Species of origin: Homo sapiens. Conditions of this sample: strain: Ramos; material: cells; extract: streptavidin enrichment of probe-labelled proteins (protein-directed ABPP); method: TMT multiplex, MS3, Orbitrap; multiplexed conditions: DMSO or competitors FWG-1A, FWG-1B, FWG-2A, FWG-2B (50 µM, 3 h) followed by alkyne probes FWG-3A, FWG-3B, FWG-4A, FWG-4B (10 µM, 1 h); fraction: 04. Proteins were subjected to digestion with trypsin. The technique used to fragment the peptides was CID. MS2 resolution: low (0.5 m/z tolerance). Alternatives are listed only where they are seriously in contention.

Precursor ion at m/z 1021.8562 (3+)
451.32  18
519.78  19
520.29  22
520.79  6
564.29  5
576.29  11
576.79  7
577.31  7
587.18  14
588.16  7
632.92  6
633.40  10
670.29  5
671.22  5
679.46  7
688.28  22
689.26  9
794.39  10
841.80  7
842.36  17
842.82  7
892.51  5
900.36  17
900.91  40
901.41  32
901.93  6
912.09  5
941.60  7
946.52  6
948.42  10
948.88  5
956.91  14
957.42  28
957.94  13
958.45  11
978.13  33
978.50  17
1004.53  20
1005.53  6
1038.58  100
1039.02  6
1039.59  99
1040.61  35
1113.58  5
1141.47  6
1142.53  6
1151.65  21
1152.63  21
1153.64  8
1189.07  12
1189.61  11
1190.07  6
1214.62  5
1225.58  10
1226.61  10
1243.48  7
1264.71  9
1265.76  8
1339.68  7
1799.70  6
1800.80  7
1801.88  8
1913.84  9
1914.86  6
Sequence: NVEDETPQDLTEESLVLLPFDDLK[TMTpro] (confidence 0.90)
Theoretical neutral mass: 3062.5508 Da
Cleavages seen: 10 of 23
From protein: NF-kappa-B inhibitor epsilon (NFKBIE, O00221)
Organism: Homo sapiens
Measured neutral mass: 3062.547 Da
Order not shown by the fragments: N1-E5, P7-L10, T11-V16, F20-D21
Fragment matches:
1038.58  y6
900.91  b16(2+)
957.42  b17(2+)
520.29  y6(2+)
688.28  b6
1151.65  y7
1004.53  b18-H2O(2+)
451.32  y1
587.18  b5
1189.07  y18(2+)
576.29  y7(2+)
948.42  b17-H2O(2+) or b17-NH3(2+)
1225.58  b11-NH3
794.39  y4 or b14(2+)
1264.71  y8
689.26  b6 13C
1265.76  y8 13C
588.16  b5 13C
941.60  y5
1800.80  b16 13C
679.46  y3
841.80  b15-H2O(2+)
1799.70  b16
1141.47  b10
632.92  y8(2+)
1113.58  a10
671.22  b6-NH3
1214.62  a11
564.29  y2
670.29  b6-H2O